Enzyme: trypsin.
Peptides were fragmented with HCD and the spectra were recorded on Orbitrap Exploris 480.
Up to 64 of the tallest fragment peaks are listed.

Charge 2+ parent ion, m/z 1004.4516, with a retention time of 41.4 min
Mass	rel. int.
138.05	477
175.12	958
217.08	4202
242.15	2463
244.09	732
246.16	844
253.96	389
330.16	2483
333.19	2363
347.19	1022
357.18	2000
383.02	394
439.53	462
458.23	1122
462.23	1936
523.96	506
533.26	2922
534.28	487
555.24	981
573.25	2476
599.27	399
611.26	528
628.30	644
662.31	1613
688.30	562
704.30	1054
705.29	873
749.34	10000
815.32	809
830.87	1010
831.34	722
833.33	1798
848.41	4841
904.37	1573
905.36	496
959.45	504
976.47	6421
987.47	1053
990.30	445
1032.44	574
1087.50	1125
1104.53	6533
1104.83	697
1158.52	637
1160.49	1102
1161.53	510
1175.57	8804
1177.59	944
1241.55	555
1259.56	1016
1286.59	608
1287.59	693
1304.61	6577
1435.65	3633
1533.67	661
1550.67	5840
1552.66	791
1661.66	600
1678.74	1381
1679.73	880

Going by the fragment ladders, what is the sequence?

Since the precursor at m/z 1004.4516 has charge 2+, its neutral mass is 2006.889 Da.

Stepping through the y ions from the C-terminus, beginning from water plus a proton (19.018):
y1 175.12: +156.10 = R
y2 246.16: +71.04 = A
y3 333.19: +87.03 = S
y4 462.23: +129.04 = E
y5 533.26: +71.03 = A
y6 662.31: +129.05 = E
y7 749.34: +87.03 = S
y8 848.41: +99.07 = V
y9 976.47: +128.06 = Q
y10 1104.53: +128.06 = Q
y11 1175.57: +71.04 = A
y12 1304.61: +129.04 = E
y13 1435.65: +131.04 = M
y14 1550.67: +115.02 = D
y15 1678.74: +128.07 = Q
Remainder from the last y ion to MH+: 329.16 = residues not identified by this step

b-ion ladder, read starting at the N-terminus, from a single proton (1.007):
b2 217.08: +216.07 = possibly D + T, or E + S
b3 330.16: +113.08 = L/I
b4 458.23: +128.07 = Q
b5 573.25: +115.02 = D
b6 704.30: +131.05 = M
b7 833.33: +129.03 = E
b8 904.37: +71.04 = A
b9 1032.44: +128.07 = Q
b10 1160.49: +128.05 = Q
b11 1259.56: +99.07 = V

What the steps support is [gap 216.07]LQDMEAQQVSEAESAR; they leave the rest open. L is written for L/I.

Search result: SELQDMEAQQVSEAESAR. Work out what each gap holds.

The gap of 216.07 is SE, calculated 216.075.
The whole peptide comes to 2006.885 Da, against 2006.889 measured.

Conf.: 99%
Matched peaks: y1 175.12 | b2 217.08 | internal-LQ 242.15 | internal-QD 244.09 | y2 246.16 | b3 330.16 | y3 333.19 | internal-LQD 357.18 | b4 458.23 | y4 462.23 | y5 533.26 | b5-H2O 555.24 | b5 573.25 | y6 662.31 | b6 704.30 | y7 749.34 | b7-H2O 815.32 | y15-H2O^2+ 830.87 | b7 833.33 | y8 848.41 | b8 904.37 | y9-NH3 959.45 | y9 976.47 | b9 1032.44 | y10-NH3 1087.50 | y10 1104.53 | b10 1160.49 | y11 1175.57 | b11-H2O 1241.55 | b11 1259.56 | y12-H2O 1286.59 | y12-NH3 1287.59 | y12 1304.61 | y13 1435.65 | y14-NH3 1533.67 | y14 1550.67 | y15 1678.74